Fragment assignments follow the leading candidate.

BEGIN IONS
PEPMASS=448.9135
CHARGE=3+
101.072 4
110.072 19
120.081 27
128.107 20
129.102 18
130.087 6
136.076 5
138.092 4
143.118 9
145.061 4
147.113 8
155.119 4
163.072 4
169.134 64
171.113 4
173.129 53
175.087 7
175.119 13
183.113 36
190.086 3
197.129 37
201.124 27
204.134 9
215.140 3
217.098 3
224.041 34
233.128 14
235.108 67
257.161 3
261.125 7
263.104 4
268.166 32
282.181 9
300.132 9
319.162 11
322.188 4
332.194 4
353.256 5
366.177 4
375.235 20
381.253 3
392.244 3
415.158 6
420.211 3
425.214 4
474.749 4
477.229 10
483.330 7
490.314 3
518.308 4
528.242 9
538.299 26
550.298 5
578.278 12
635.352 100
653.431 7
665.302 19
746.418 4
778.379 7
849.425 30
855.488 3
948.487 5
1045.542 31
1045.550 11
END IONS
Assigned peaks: 163.072: y2 +GS, 300.132: y3 +H, 415.158: y4 +D, 528.242: y5 +L, 665.302: y6 +H, 778.379: y7 +I, 849.425: y8 +A, 425.214: y8^2+, 948.487: y9 +V, 474.749: y9^2+, 1045.542: y10 +P, 201.124: b2 +VT, 145.061: y2-H2O, 183.113: b2-H2O, 282.181: b3-H2O, 173.129: a2, 268.166: internal-PVA, 322.188: internal-AIH, 366.177: internal-HLD, 381.253: internal-PVAI, 518.308: internal-PVAIH, 110.072: imm(H)
Peptide candidates: {"VTVPVAIHLDHGS": 0.99}
PTMs: none | Elemental formula: C60H97N17O18 | Calculated mass: 1343.7197 Da | Precursor error: -0.8 ppm | Share of listed intensity explained: 35% | Bond coverage: 10 of 12 | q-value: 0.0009 | Neutral mass: 1343.719 Da | Order taken from the database: V1-T2, G12-S13

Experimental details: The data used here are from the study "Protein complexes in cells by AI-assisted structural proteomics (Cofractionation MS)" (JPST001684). Source species: Bacillus subtilis subsp. subtilis str. 168. Conditions of this sample: strain: 168. Protease for the digest: trypsin. These spectra were measured on Q Exactive.